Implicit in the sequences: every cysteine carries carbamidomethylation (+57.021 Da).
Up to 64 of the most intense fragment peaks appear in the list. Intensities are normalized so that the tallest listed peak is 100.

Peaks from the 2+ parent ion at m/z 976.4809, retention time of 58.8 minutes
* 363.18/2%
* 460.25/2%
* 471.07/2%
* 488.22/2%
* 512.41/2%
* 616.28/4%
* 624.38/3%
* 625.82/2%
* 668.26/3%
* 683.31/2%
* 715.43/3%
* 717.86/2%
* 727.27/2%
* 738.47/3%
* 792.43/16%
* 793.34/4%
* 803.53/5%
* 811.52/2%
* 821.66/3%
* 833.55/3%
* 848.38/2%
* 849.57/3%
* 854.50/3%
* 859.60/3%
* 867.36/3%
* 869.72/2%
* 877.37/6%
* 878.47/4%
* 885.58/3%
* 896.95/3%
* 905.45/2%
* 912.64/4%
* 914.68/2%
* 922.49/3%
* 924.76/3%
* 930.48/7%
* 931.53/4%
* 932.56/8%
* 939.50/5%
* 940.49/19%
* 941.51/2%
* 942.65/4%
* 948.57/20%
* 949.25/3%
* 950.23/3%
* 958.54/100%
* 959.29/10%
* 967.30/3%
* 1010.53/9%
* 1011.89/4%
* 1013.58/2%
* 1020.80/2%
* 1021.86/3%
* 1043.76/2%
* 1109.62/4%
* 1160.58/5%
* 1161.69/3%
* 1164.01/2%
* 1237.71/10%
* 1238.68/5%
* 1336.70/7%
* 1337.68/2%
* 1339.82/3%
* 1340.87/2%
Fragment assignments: 460.25: y5-NH3; 616.28: b5; 624.38: y6; 715.43: b6; 792.43: y8; 793.34: y8 isotope; 922.49: y9-NH3; 939.50: y9; 1010.53: y10; 1013.58: b10; 1109.62: y11; 1160.58: b11; 1161.69: b11 isotope; 1237.71: y13; 1238.68: y13 isotope; 1336.70: y14; 1337.68: y14 isotope
Peptide call: KWGEDVGAVAFPAFGSTGR
Confidence in the match: 0.90
Molecular formula: C89H130N24O26; Mass error: -5.9 ppm; Share of listed intensity explained: 23%; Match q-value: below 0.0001; Neutral mass: 1950.947 Da; Residues the ladder does not order: K1-D5, G7-A8, P12-A13, F14-R19

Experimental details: The sample was sourced from Cutibacterium granulosum DSM 20700. Digestion of the proteins employed trypsin. Instrument = Orbitrap Fusion Lumos; fragmentation = CID. Fragments were measured at unit resolution, so match them within 0.5 m/z.